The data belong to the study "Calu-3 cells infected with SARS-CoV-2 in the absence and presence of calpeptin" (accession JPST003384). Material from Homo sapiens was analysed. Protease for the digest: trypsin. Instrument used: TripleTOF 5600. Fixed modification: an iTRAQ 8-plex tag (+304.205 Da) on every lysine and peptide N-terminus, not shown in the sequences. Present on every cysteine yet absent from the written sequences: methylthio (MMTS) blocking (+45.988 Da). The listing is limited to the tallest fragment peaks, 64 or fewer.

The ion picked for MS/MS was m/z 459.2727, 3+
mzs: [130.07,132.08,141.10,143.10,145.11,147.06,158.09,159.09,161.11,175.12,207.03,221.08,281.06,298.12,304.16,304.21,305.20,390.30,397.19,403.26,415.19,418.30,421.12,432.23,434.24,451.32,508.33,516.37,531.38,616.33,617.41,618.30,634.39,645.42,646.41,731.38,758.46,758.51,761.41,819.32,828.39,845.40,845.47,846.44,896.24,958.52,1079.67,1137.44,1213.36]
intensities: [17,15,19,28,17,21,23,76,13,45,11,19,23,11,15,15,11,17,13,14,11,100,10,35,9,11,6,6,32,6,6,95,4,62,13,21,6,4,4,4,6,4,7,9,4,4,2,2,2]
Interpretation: LLNIWQER (confidence 99%)
Modified residues: only the fixed ones
Formula: C56[13C]7H102N17[15N]O16
Calculated monoisotopic mass: 1374.7926 Da
Precursor mass error: +2.6 ppm
Bond coverage: 7 of 7
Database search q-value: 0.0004
Protein: Regulation of nuclear pre-mRNA domain-containing protein 1B (RPRD1B, Q9NQG5)
Residues: 107-114
Organism: Homo sapiens
Neutral mass: 1374.796 Da
Order taken from the database: none
Identified fragments: 158.09 (y1-NH3+), 159.09 (Imm-W), 175.12 (y1+), 304.16 (y2+), 415.19 (y3-NH3+), 418.30 (b1+), 432.23 (y3+), 531.38 (b2+), 618.30 (y4+), 645.42 (b3+), 731.38 (y5+), 758.51 (b4+), 958.52 (y7+)